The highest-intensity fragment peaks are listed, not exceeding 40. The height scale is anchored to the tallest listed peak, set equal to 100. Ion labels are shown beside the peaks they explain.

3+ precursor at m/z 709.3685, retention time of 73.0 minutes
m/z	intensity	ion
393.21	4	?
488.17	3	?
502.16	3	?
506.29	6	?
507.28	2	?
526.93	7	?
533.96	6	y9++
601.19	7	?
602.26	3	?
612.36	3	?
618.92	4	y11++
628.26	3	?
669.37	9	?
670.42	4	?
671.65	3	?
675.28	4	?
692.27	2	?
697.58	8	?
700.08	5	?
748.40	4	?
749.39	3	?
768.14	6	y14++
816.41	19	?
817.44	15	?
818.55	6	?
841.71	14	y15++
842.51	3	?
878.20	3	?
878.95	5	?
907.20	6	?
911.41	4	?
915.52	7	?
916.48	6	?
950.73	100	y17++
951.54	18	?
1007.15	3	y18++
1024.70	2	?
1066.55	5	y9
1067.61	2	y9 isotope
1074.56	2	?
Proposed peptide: LISMFNALGIPEGQEIEHK
Confidence: good
Modified residues: none; Chemical formula: C95H152N24O29S; Explained intensity: 44%; Protein: Protein translocase subunit SecA (secA, A0A1M5ZS08); Protein positions: 574-592; Observed mass: 2125.084 Da; Residues the ladder does not order: S3-M4, N6-L8, G9-I10, P11-K19

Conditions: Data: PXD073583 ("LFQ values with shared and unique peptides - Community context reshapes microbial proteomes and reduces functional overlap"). Recorded for this sample: medium: YCFA medium. The enzyme used for digestion was trypsin. The experiment used CID for fragmentation. Fragment m/z values are accurate only to about 0.5.